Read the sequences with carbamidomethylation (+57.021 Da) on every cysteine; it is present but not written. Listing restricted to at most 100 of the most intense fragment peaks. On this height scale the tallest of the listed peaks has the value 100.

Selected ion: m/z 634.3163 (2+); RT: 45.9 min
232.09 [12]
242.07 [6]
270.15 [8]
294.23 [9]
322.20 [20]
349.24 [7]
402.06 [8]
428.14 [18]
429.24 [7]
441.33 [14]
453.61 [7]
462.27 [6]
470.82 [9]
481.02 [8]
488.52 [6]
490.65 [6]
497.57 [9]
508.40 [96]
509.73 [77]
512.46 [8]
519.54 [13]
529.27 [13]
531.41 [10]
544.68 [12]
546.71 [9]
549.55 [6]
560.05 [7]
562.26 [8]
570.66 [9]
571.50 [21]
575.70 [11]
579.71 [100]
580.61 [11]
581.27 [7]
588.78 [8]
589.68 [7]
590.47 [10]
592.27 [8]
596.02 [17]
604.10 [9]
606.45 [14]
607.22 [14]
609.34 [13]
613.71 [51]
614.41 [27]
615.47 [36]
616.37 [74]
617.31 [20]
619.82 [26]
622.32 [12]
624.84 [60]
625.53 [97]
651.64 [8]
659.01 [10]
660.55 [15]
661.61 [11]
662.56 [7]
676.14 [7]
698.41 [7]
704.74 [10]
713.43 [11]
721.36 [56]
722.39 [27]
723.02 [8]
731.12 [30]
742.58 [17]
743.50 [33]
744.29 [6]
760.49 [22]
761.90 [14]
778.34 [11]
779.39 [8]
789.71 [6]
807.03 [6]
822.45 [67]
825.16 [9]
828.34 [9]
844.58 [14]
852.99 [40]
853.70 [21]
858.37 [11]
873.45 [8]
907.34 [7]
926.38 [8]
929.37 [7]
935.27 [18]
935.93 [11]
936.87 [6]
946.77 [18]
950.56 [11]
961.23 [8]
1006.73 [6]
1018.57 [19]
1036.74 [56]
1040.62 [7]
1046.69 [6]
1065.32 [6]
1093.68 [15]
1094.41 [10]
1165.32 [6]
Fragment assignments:
* 232.09 = b2
* 322.20 = y2
* 508.40 = y3
* 529.27 = b5-H2O
* 625.53 = parent-H2O++
* 721.36 = y5
* 722.39 = y5 isotope
* 743.50 = b7-NH3
* 760.49 = b7
* 822.45 = y6
* 1036.74 = y8
* 1093.68 = b9
Call: ACTLTNVWFR (0.99)
Calculated mass: 1266.6179 Da
Mass error: +0.1 ppm
Intensity explained: 28%
Bond coverage: 6 of 9
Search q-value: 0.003
Order taken from the database: A1-C2, T3-L4, N6-V7

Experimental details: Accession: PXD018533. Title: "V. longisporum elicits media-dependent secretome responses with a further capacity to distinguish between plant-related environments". organism=Verticillium longisporum. Supernatant proteins precipitated with TCA/acetone, separated by 12% SDS-PAGE, lanes cut into ten slices, in-gel trypsin digestion; C18 PepMap nano-LC with LTQ Velos Pro MS/MS; Proteome Discoverer Sequest/Mascot search, spectral counting. Protein digestion was performed with trypsin. Fragmentation was carried out by CID, with LTQ Orbitrap Velos as the instrument. The fragment scans are low resolution (about ±0.5 m/z).